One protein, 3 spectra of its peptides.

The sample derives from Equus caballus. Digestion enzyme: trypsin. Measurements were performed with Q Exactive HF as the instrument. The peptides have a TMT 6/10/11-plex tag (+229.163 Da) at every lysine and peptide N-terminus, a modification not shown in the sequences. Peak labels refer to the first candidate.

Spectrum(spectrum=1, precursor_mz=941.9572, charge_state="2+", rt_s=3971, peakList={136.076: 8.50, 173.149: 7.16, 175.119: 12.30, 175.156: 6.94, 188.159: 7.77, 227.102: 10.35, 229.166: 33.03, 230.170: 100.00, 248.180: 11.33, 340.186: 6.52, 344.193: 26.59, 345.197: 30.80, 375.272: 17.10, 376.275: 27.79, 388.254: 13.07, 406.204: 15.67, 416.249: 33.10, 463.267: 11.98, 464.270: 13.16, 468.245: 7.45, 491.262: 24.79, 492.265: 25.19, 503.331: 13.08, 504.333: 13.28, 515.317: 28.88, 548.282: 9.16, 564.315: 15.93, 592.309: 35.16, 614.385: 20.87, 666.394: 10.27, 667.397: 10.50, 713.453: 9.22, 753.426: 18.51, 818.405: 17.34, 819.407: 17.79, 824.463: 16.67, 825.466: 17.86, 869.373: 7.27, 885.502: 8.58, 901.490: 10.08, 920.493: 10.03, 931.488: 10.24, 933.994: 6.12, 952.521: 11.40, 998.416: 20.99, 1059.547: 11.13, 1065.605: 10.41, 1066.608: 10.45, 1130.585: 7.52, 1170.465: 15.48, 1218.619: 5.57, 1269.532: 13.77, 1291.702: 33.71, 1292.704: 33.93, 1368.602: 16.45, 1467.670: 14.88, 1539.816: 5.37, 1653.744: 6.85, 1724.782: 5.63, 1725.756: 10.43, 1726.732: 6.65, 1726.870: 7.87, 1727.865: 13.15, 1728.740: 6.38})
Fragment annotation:
ion	m/z
whole tag	230.17
b1	416.25
b2	515.32
y9	998.42
b3	614.39
y13	1368.60
y4	406.20
y11	1170.47
y14	1467.67
y12	1269.53
a1	388.25
y1	175.12
b4	713.45
b6	885.50
immonium Y	136.08
y8	869.37
Top hit: WVVVGDENYGEGSSR
Reliability: 99%

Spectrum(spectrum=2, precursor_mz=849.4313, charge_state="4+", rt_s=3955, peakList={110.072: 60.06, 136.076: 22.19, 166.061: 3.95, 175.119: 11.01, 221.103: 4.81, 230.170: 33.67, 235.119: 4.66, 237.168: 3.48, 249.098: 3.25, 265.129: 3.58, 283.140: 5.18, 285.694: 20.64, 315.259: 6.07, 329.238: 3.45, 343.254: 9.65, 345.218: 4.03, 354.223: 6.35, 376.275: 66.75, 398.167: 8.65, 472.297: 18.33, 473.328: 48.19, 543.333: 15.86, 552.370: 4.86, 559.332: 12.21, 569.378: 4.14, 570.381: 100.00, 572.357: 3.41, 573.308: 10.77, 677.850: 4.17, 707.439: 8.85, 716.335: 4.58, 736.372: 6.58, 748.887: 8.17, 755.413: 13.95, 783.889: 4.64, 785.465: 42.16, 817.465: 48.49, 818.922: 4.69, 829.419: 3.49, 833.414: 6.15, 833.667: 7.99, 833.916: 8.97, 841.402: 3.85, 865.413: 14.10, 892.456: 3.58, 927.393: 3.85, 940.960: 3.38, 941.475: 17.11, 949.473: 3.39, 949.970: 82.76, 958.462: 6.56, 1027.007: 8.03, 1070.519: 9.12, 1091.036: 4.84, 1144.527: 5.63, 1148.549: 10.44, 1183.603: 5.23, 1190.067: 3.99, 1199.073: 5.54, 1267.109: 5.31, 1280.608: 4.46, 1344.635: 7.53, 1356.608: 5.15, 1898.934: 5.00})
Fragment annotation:
ion	m/z
y3	570.38
b15^2	949.97
y1	376.28
immonium H	110.07
y2	473.33
whole tag	230.17
immonium Y	136.08
y3^2	285.69
b2	472.30
b7	941.48
b3	543.33
b5	755.41
b19^2	1148.55
b1	343.25
b8	1070.52
y4	707.44
int DPGQ	398.17
y11^2	748.89
b17^2	1027.01
b22^2	1344.64
y4^2	354.22
a1	315.26
b20^2	1199.07
b9	1183.60
int PGQ	283.14
b15	1898.93
y3-H2O	552.37
b18^2	1091.04
b13^2	818.92
int HP	235.12
int PRAEFD	716.34
b21^2	1280.61
b20-H2O^2	1190.07
b14^2	892.46
y2^2	237.17
b15-H2O^2	940.96
Top hit: LEAPDADELPRAEFDPGQDTYQHPPK
Reliability: 99%

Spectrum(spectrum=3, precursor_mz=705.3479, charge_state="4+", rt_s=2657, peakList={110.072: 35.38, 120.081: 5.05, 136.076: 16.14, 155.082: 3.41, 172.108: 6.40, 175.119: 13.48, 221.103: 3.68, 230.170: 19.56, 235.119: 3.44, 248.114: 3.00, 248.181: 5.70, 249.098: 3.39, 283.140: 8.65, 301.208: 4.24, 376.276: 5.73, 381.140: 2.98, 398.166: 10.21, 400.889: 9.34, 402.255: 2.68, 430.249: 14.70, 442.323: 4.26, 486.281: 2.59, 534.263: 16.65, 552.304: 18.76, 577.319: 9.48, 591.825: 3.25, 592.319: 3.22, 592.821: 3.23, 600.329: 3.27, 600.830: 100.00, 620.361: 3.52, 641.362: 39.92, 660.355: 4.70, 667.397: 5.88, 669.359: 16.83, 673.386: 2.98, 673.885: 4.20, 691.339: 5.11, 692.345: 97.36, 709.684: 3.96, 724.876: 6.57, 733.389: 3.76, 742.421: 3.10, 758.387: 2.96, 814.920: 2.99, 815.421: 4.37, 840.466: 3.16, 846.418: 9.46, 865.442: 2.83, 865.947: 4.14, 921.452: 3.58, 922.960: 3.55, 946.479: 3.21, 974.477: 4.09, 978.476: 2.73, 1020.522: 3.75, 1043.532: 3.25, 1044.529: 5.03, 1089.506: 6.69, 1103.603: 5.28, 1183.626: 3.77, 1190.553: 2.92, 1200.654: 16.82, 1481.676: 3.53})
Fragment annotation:
ion	m/z
y9^2	600.83
b4	692.35
immonium H	110.07
whole tag	230.17
y8^2	552.30
y10^2	669.36
y9	1200.65
y5	534.26
immonium Y	136.08
b2	430.25
y1	175.12
int DPGQ	398.17
b3	577.32
b6	846.42
y9^3	400.89
int PGQ	283.14
b8	1089.51
y11-NH3^2	724.88
int PPKD	667.40
y8	1103.60
immonium F	120.08
y10-H2O^2	660.36
y12^2 13C	815.42
b1	301.21
y13^2 13C	865.95
b7	974.48
y17^3	709.68
y9-NH3	1183.63
y11^2	733.39
y14^2	922.96
b11	1481.68
int HP	235.12
int PG	155.08
y9-H2O^2	591.83
y9-NH3^2 13C	592.82
y9-NH3^2	592.32
a7	946.48
y12^2	814.92
b9	1190.55
y13^2	865.44
y15-NH3^2	978.48
a2	402.26
Top hit: AEFDPGQDTYQHPPKDSSGQR
Reliability: 99%

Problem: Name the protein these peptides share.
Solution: Aconitate hydratase, mitochondrial (ACO2, A0A9L0RDF4).

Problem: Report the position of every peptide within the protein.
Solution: LEAPDADELPRAEFDPGQDTYQHPPK (555-580), AEFDPGQDTYQHPPKDSSGQR (566-586), WVVVGDENYGEGSSR (688-702).

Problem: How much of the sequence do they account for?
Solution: 47/812 residues (6%).